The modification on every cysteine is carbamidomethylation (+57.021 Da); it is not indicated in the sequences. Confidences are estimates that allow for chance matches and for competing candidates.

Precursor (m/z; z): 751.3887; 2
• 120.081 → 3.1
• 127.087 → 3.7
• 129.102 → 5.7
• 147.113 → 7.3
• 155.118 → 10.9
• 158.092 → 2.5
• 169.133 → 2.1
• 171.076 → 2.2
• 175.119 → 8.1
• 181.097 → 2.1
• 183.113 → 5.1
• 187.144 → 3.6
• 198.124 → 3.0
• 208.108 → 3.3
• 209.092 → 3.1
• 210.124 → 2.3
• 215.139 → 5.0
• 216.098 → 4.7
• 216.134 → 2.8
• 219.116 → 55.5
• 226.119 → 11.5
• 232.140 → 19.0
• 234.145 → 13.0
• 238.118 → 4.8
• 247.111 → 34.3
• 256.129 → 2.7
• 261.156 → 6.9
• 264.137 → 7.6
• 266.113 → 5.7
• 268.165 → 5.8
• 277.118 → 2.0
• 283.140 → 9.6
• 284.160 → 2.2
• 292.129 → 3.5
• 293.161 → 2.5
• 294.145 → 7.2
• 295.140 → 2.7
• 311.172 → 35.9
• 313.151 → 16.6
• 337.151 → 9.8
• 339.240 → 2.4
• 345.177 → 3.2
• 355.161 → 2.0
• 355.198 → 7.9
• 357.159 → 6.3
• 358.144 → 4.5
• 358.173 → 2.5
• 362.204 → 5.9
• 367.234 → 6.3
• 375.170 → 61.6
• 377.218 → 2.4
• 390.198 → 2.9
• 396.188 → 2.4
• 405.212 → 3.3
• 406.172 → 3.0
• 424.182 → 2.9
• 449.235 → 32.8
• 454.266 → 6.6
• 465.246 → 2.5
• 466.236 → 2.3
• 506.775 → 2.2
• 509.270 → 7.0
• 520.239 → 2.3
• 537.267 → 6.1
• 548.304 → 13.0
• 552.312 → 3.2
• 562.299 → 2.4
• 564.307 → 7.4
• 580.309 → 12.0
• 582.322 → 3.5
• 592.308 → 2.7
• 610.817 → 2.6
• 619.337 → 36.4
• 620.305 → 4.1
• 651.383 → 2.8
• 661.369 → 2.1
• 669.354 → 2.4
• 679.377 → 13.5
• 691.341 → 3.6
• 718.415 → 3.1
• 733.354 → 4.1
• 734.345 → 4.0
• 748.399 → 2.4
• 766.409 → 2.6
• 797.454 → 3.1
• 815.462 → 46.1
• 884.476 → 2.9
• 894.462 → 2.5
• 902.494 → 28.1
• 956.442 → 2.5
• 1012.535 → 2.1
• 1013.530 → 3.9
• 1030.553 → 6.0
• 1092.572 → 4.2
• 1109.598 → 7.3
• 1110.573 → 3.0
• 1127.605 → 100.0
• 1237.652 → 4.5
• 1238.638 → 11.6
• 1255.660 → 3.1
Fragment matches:
- y1+ +K, 147.113
- y2+ +S, 234.145
- y3+ +Q, 362.204
- y4+ +S, 449.235
- y5+ +V, 548.304
- y6+ +A, 619.337
- y7+ +V, 718.415
- y8+ +P, 815.462
- y9+ +S, 902.494
- y10+ +Q, 1030.553
- y11+ +P, 1127.605
- y11++, 564.307
- y12+ +Q, 1255.660
- b2+ +M[Oxidation]V, 247.111
- b3+ +Q, 375.170
- y1-H2O+, 129.102
- y2-H2O+, 216.134
- y3-NH3+, 345.177
- y8-H2O+, 797.454
- y9-H2O+, 884.476
- y10-H2O+, 1012.535
- y10-NH3+, 1013.530
- y10-H2O++, 506.775
- y11-H2O+, 1109.598
- y11-NH3+, 1110.573
- y12-H2O+, 1237.652
- y12-NH3+, 1238.638
- y13-NH3++, 669.354
- b2-CH4SO+, 183.113
- b3-CH4SO+, 311.172
- b3-H2O+, 357.159
- b3-NH3+, 358.144
- a2+, 219.116
- QP-CO internal, 198.124
- QS internal, 216.098
- QP internal, 226.119
- PVA internal, 268.165
- SPV internal, 284.160
- PQS-H2O internal, 295.140
- PQS internal, 313.151
- SPVA internal, 355.198
- PVAV internal, 367.234
- PVAVS internal, 454.266
- PQSPV internal, 509.270
- PQSPVA internal, 580.309
- PVAVSQ internal, 582.322
Best hit: M[Oxidation]VQPQSPVAVSQSK (99%)
Modified residues: oxidation on M1; Calculated monoisotopic mass: 1500.7606 Da; Mass error: +1.5 ppm; Explained intensity: 74%; Backbone bonds with an ion: 12 of 13; Neutral mass: 1500.763 Da; Stretches of unproven order: M1-V2

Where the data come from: The biological source of the sample is Homo sapiens. Conditions of this sample: clinical group: histologically normal; time: fetal; material: placenta; extract: basic reversed-phase peptide fractionation; method: basic reversed-phase fractionation, LTQ Orbitrap Elite; fraction: 18. Precursors were fragmented using HCD.